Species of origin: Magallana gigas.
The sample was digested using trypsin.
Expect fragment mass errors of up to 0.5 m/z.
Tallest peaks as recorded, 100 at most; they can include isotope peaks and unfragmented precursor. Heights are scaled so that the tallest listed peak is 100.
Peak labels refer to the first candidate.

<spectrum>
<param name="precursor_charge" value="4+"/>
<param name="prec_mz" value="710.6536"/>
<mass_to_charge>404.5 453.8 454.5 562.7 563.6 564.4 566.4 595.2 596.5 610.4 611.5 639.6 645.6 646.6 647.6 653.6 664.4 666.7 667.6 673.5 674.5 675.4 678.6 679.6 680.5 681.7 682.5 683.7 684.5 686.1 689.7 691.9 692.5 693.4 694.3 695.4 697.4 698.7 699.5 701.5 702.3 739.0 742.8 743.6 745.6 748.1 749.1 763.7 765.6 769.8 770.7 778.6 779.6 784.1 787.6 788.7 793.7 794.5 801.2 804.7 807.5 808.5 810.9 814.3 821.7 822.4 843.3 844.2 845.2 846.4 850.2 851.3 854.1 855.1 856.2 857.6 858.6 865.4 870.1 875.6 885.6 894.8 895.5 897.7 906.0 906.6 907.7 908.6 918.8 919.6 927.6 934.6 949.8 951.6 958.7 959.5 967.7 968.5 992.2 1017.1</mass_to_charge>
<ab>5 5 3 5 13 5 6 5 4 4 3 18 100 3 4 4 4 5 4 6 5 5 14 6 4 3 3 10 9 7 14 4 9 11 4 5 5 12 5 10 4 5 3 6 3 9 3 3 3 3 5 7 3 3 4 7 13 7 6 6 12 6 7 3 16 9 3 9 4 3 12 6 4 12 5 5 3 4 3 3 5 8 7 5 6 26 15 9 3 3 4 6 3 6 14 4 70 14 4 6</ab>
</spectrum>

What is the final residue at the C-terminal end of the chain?
Lysine, i.e. K.

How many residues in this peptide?
25 amino acid residues.

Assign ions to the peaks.
  683.7 y12++
  748.1 y13++ +E
  855.1 y15++ +TI
  967.7 y17++ +PQ
  645.6 y17+++
  906.6 b8
  807.5 y7 or b7
  907.7 b8 isotope

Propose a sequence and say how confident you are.
KPQLVIQVPQTIEAKEETEATIVFK - 0.98

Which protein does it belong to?
Protein-glutamine gamma-glutamyltransferase K (CGI_10001021, K1QEF9), residues 446 to 470.

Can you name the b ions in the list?
b8.

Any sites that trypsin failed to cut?
It contains 1, located after K15.

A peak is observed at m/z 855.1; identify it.
The ion at m/z 855.1 is y15++, corresponding to the last 15 residues (TIEAKEETEATIVFK), charge 2+.